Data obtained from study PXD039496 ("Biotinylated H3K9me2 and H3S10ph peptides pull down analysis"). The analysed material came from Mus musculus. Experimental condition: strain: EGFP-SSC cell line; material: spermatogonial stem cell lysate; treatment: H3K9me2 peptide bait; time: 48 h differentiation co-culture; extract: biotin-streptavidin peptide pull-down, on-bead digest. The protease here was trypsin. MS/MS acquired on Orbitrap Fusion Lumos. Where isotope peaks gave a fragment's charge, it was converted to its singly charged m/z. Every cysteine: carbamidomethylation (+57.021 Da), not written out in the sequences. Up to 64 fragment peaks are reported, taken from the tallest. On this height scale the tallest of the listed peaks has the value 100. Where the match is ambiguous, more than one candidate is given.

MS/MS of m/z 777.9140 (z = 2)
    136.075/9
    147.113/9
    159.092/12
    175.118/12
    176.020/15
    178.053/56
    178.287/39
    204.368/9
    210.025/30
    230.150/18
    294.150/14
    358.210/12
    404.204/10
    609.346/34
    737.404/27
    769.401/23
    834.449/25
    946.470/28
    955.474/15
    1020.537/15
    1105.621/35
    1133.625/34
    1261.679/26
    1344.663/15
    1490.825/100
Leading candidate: QNRPIPQWIQM[Oxidation]K 0.99
Mods: oxidation on M11
Formula: C69H111N21O18S
Intensity explained: 46%
Cleavages seen: 6 of 11
Stretches of unproven order: Q1-I5, P6-Q7
Labelled peaks:
| m/z | ion |
|---|---|
| 147.113 | y1 |
| 159.092 | W immonium |
| 230.150 | y2-CH4SO |
| 294.150 | y2 |
| 358.210 | y3-CH4SO |
| 609.346 | b5 |
| 769.401 | precursor-NH3^2 |
| 834.449 | b7 |
| 946.470 | y7 |
| 1020.537 | b8 |
| 1105.621 | a9 |
| 1133.625 | b9 |
| 1261.679 | b10 |